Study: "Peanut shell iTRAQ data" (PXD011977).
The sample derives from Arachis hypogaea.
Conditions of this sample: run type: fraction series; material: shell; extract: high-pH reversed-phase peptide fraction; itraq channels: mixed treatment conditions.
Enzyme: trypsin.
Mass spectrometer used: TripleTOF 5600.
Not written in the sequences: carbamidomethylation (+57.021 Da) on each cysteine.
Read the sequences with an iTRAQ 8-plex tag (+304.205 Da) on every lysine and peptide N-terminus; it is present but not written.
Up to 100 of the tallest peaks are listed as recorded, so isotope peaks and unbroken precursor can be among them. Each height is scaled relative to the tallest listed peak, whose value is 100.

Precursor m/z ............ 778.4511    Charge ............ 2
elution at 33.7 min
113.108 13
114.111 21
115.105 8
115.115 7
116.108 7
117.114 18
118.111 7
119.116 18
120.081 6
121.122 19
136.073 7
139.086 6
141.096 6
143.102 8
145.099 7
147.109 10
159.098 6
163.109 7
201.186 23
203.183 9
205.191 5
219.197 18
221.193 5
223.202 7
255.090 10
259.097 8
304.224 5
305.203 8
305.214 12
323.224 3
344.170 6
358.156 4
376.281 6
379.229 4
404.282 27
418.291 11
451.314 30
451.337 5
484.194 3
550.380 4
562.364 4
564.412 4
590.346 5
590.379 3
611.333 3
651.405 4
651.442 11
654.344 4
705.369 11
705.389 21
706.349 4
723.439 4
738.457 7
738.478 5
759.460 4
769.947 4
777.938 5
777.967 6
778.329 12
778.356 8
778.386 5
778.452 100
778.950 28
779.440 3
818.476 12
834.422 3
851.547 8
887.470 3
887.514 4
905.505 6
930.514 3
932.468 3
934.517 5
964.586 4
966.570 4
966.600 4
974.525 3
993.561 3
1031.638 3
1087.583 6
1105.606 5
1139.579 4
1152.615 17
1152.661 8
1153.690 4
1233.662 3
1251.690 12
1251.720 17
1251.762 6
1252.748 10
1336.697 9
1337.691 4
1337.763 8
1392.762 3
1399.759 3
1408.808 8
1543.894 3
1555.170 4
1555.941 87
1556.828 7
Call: VWDISSLK - 99%
Mods: only the fixed ones; Theoretical neutral mass: 1554.9231 Da; Explained intensity: 40%; Bonds covered: 7 of 7; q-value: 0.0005; Measured neutral mass: 1554.888 Da
Interpreted peaks:
m/z 1555.941: precursor
m/z 451.314: y1
m/z 404.282: b1
m/z 705.389: b3
m/z 114.111: reporter
m/z 121.122: reporter
m/z 119.116: reporter
m/z 117.114: reporter
m/z 113.108: reporter
m/z 818.476: b4
m/z 305.214: intact tag
m/z 651.442: y3
m/z 115.105: reporter
m/z 1152.661: y7
m/z 851.547: y5
m/z 738.457: y4
m/z 115.115: reporter
m/z 116.108: reporter
m/z 118.111: reporter
m/z 905.505: b5
m/z 376.281: a1
m/z 1105.606: b7
m/z 564.412: y2
m/z 966.570: y6
m/z 562.364: a2
m/z 769.947: precursor-NH3++
m/z 974.525: b6-H2O